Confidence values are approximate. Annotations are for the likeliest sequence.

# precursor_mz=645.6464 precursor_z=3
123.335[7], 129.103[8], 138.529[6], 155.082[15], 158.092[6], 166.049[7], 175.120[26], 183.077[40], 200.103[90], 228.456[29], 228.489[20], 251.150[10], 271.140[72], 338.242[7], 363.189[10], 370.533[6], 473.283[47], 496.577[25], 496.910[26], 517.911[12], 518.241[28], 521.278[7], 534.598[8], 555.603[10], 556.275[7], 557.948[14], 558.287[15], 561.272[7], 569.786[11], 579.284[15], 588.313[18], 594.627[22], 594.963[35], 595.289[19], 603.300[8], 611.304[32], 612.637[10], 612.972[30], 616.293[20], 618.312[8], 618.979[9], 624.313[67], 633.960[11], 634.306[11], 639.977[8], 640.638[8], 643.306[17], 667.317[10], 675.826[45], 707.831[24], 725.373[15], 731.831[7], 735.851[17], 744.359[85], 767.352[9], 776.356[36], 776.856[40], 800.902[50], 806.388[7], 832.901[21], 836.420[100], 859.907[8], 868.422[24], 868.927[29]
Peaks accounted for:
158.092 y1-NH3+
175.120 y1+
183.077 b2-NH3+
200.103 b2+
271.140 b3+
363.189 y6++
473.283 y4+
521.278 b5+
555.603 y13+++
561.272 y9-NH3++
569.786 y9++
579.284 y14+++
588.313 y5+
624.313 p-CH4SO+++
634.306 y10-H2O++
639.977 p-NH3+++
643.306 y10++
675.826 y11-CH4SO++
707.831 y11++
725.373 y6+
731.831 b12++
744.359 y12-CH4SO++
767.352 b13++
776.356 y12++
776.856 y12++ isotope
800.902 y13-CH4SO++
832.901 y13++
836.420 y14-CH4SO++
859.907 y14-NH3++
868.422 y14++
868.927 y14++ isotope
Candidate: AQALHEM[Oxidation]REQHDAQVR (99%)
Elemental formula: C78H127N29O27S | Calculated mass: 1933.9177 Da | Precursor mass error: -0.2 ppm | Explained intensity: 66% | Cleavages seen: 11 of 15 | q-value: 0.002 | Protein: Lamin-B1 (LMNB1, P20700) | Protein positions: 243-258 | Species: Homo sapiens | Measured neutral mass: 1933.917 Da | Cleavage: one end was not made by the enzyme | Order not shown by the fragments: A1-Q2, R8-Q10, Q14-V15

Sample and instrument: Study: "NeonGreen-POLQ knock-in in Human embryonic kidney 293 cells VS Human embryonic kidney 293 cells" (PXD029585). This sample is of Homo sapiens origin. Sample conditions: strain: HEK-293T; material: nuclear extract; extract: mNeonGreen-Trap immunoprecipitation. Proteolysis: trypsin. Acquired on Orbitrap Exploris 480 with HCD.